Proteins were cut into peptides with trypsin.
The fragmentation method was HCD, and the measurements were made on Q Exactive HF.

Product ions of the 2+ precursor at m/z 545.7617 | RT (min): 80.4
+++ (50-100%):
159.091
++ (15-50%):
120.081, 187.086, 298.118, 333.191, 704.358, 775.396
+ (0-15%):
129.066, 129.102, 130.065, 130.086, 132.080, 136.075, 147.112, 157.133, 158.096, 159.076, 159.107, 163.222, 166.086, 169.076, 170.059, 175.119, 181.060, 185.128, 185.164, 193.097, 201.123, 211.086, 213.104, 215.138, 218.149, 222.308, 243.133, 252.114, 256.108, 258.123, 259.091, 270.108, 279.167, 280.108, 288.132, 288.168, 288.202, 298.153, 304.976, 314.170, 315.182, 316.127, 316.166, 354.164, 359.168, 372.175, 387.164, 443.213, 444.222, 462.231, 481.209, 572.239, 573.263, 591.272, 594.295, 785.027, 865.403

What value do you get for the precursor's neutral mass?
The value is 1089.509 Da, the product of (m/z − 1.00728) and 2.

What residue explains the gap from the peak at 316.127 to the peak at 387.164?
A gap of 71.037 fits alanine (A), residue mass 71.037.

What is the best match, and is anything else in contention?
[Acetyl]-SWALEEWK - 99%

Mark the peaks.
147.112 (y1), 333.191 (y2), 462.231 (y3), 591.272 (y4), 704.358 (y5), 775.396 (y6), 316.127 (b2), 387.164 (b3), 129.102 (y1-H2O), 130.086 (y1-NH3), 315.182 (y2-H2O), 316.166 (y2-NH3), 444.222 (y3-H2O), 573.263 (y4-H2O), 298.118 (b2-H2O), 288.132 (a2), 359.168 (a3), 157.133 (internal-AL-CO), 185.128 (internal-AL), 215.138 (internal-LE-CO), 243.133 (internal-LE), 258.123 (internal-WA), 259.091 (internal-EE), 314.170 (internal-ALE), 354.164 (internal-LEE-H2O), 372.175 (internal-LEE), 443.213 (internal-ALEE), 159.091 (imm W)

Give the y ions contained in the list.
y1, y2, y3, y4, y5 and y6.

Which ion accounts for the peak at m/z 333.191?
It is y2 at m/z 333.191: the last 2 residues (WK), charge 1+.

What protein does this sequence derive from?
LEK1 (Cenpf, Q155P7), residues 2 to 9.

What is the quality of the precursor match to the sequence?
Since the calculated m/z is 545.7638, the error works out to -3.9 ppm.